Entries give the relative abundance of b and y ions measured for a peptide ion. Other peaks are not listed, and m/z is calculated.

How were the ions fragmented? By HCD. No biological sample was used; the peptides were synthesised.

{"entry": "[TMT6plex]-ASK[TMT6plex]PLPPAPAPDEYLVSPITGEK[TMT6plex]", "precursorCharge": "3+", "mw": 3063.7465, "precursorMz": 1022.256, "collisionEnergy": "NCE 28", "ions": {"301.207": [20, "b1"], "373.252": [50, "b3^2"], "376.276": [110, "y1"], "388.239": [20, "b2"], "437.266": [150, "y6^2"], "478.321": [340, "b5^2"], "480.782": [110, "y7^2"], "505.318": [30, "y2"], "526.847": [130, "b6^2"], "562.340": [190, "y3"], "575.373": [30, "b7^2"], "586.858": [10, "y9^2"], "610.892": [629, "b8^2"], "659.418": [50, "b9^2"], "663.387": [210, "y4"], "694.937": [709, "b10^2"], "745.497": [150, "b3"], "800.977": [240, "b12^2"], "838.951": [140, "y13^2"], "842.550": [20, "b4"], "865.498": [360, "b13^2"], "873.524": [949, "y6"], "922.996": [250, "y15^2"], "947.030": [599, "b14^2"], "955.634": [589, "b5"], "960.556": [999, "y7"], "1003.572": [809, "b15^2"], "1007.041": [20, "y17^2"], "1053.106": [599, "b16^2"], "1055.567": [410, "y18^2"], "1059.625": [440, "y8"], "1096.622": [350, "b17^2"], "1160.635": [10, "y20^2"], "1172.709": [160, "y9"], "1201.690": [20, "b19^2"], "1220.777": [380, "b8"], "1252.214": [20, "b20^2"], "1335.772": [70, "y10"], "1388.867": [160, "b10"], "1464.815": [20, "y11"], "1676.894": [80, "y13"], "1844.984": [30, "y15"]}}

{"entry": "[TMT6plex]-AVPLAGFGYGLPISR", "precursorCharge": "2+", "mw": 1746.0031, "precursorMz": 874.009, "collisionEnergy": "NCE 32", "ions": {"175.119": [50, "y1"], "262.151": [10, "y2"], "301.207": [460, "b1"], "400.276": [949, "b2"], "472.288": [90, "y4"], "497.328": [20, "b3"], "585.372": [10, "y5"], "610.413": [80, "b4"], "642.393": [30, "y6"], "674.375": [60, "y13^2"], "681.450": [80, "b5"], "723.909": [30, "y14^2"], "738.471": [40, "b6"], "805.457": [20, "y7"], "862.478": [50, "y8"], "885.540": [30, "b7"], "942.561": [30, "b8"], "1009.547": [30, "y9"], "1066.568": [120, "y10"], "1105.624": [30, "b9"], "1137.605": [100, "y11"], "1162.646": [50, "b10"], "1250.689": [40, "y12"], "1275.730": [90, "b11"], "1347.742": [999, "y13"], "1446.810": [110, "y14"], "1572.899": [20, "b14"]}}

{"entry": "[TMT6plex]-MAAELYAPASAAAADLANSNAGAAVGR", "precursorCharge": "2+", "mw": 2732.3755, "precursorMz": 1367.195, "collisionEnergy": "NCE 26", "ions": {"232.140": [100, "y2"], "503.285": [100, "b3"], "632.328": [300, "b4"], "745.412": [400, "b5"], "908.475": [500, "b6"], "979.512": [999, "b7"], "1100.581": [200, "y12"], "1754.878": [200, "y20"]}}

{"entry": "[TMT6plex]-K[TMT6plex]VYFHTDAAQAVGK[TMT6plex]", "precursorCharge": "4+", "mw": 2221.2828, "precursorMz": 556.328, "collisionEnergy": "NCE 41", "ions": {"266.686": [20, "y3^2"], "294.218": [30, "b1^2"], "343.752": [70, "b2^2"], "366.234": [20, "y5^2"], "376.276": [240, "y1"], "378.567": [90, "b5^3"], "412.250": [120, "b6^3"], "425.284": [310, "b3^2"], "433.297": [999, "y2"], "450.592": [939, "b7^3"], "474.271": [270, "b8^3"], "497.950": [90, "b9^3"], "498.818": [579, "b4^2"], "532.366": [430, "y3"], "540.636": [10, "b10^3"], "567.347": [290, "b5^2"], "587.428": [50, "b1"], "603.403": [260, "y4"], "617.871": [60, "b6^2"], "675.385": [629, "b7^2"], "686.497": [30, "b2"], "710.903": [240, "b8^2"], "746.422": [130, "b9^2"], "810.451": [30, "b10^2"], "849.560": [50, "b3"], "996.628": [70, "b4"]}}

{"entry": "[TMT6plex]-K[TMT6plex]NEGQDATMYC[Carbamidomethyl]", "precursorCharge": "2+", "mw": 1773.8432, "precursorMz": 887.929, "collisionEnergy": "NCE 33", "ions": {"179.048": [260, "y1"], "342.112": [320, "y2"], "473.152": [40, "y3"], "508.300": [70, "b5^2"], "565.814": [839, "b6^2"], "574.200": [10, "y4"], "587.428": [50, "b1"], "601.333": [380, "b7^2"], "651.856": [999, "b8^2"], "701.471": [30, "b2"], "717.377": [539, "b9^2"], "798.908": [220, "b10^2"], "830.514": [40, "b3"], "1015.594": [40, "b5"], "1130.621": [110, "b6"], "1201.658": [60, "b7"], "1302.705": [80, "b8"], "1433.746": [40, "b9"]}}

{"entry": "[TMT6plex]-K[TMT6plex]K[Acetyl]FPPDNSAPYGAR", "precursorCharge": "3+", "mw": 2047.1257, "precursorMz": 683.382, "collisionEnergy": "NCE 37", "ions": {"175.119": [230, "y1"], "246.156": [10, "y2"], "282.150": [30, "y5^2"], "294.218": [110, "b1^2"], "303.178": [40, "y3"], "361.185": [20, "y7^2"], "379.270": [739, "b2^2"], "452.805": [999, "b3^2"], "466.241": [40, "y4"], "501.331": [90, "b4^2"], "524.246": [60, "y10^2"], "563.294": [270, "y5"], "572.773": [300, "y11^2"], "587.428": [120, "b1"], "607.371": [320, "b6^2"], "634.331": [100, "y6"], "664.392": [140, "b7^2"], "707.908": [140, "b8^2"], "721.363": [100, "y7"], "743.427": [120, "b9^2"], "757.534": [160, "b2"], "835.406": [370, "y8"], "904.602": [140, "b3"], "937.514": [30, "b13^2"], "950.433": [110, "y9"], "1047.485": [290, "y10"], "1144.538": [360, "y11"], "1291.607": [30, "y12"], "1461.712": [20, "y13"]}}

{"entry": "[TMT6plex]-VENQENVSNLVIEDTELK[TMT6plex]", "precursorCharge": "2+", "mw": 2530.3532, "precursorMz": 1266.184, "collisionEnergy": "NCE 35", "ions": {"329.239": [380, "b1"], "376.276": [999, "y1"], "458.281": [460, "b2"], "489.360": [649, "y2"], "572.324": [240, "b3"], "618.402": [200, "y3"], "700.383": [300, "b4"], "719.450": [759, "y4"], "829.425": [400, "b5"], "834.477": [320, "y5"], "916.496": [40, "y14^2"], "943.468": [669, "b6"], "963.520": [390, "y6"], "1042.537": [470, "b7"], "1076.604": [470, "y7"], "1129.569": [170, "b8"], "1175.672": [260, "y8"], "1243.612": [350, "b9"], "1288.756": [110, "y9"], "1356.696": [330, "b10"], "1402.799": [110, "y10"], "1455.764": [310, "b11"], "1489.831": [310, "y11"], "1568.848": [80, "b12"], "1588.900": [60, "y12"], "1697.891": [40, "b13"], "1702.943": [70, "y13"], "1812.918": [70, "b14"], "1831.985": [40, "y14"]}}